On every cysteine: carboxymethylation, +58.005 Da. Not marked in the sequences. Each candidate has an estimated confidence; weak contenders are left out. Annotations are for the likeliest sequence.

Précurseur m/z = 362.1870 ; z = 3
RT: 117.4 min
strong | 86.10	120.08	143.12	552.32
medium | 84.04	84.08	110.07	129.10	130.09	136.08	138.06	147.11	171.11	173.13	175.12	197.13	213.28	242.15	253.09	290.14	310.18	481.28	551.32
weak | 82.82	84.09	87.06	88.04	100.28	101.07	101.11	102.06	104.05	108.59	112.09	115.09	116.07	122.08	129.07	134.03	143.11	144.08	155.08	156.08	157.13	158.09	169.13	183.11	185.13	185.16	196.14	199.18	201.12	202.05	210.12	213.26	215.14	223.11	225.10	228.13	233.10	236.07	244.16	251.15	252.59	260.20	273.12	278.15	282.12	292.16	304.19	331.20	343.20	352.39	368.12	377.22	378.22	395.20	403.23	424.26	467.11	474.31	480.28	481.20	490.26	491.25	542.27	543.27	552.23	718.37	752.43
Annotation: 86.10 = L/I immonium | 88.04 = D immonium | 110.07 = H immonium | 112.09 = R-NH3 immonium | 158.09 = y1-NH3 | 175.12 = y1 | 201.12 = a2 | 273.12 = y2-NH3 | 290.14 = y2 | 368.12 = int. DHD | 403.23 = y3 | 481.20 = b4 | 490.26 = y4 | 718.37 = y6
Putative IDs:
1. LDHDLSLDR at M+1 (80%)
2. SHGIFPDPSK (15%)
The fragments do not clearly separate these candidates.
Measured neutral mass: 1083.539 Da (M+1 peak)

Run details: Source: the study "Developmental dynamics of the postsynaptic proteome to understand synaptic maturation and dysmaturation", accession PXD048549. The study covers Callithrix jacchus and Mus musculus. Experimental condition: health: normal; time: adult; extract: postsynaptic density fraction. Proteins were digested with trypsin. The instrument was Q Exactive HF-X, and the fragmentation method was HCD.